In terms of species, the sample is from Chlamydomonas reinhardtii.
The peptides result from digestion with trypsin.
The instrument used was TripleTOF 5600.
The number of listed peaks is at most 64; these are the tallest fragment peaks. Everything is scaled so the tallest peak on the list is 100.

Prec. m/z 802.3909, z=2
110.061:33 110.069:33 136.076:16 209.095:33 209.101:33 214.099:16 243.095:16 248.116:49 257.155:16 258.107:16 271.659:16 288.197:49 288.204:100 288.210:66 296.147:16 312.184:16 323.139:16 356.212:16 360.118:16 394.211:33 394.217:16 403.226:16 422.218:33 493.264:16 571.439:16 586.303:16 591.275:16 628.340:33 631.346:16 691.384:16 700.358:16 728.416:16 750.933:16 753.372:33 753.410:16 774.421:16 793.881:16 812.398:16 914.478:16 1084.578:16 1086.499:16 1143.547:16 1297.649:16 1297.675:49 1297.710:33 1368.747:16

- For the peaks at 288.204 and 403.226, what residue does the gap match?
  Subtraction gives 115.022, which matches the residue mass of aspartate (D) (115.027).

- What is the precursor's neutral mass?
  It comes to 1602.767 Da, via (m/z − 1.00728) × 2.

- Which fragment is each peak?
  288.20	y2+
403.23	y3+
631.35	y5+
209.10	b2+
422.22	b5+
691.38	b8+
1086.50	b11+
700.36	y6-H3PO4+
1084.58	y10-H3PO4+
1297.68	y13-H3PO4+
248.12	b3-H2O+
394.22	a5+
110.07	Imm-H

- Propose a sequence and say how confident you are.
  {"HAGGVAVVDS(+79.97)IDDIR": "99%"}

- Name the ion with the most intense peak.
  Identity of m/z 288.204: y2+ - the last 2 residues (IR), charge 1+.

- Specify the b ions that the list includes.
  b2, b5, b8 and b11.

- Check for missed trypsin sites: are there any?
  None.

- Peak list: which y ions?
  y2, y3 and y5.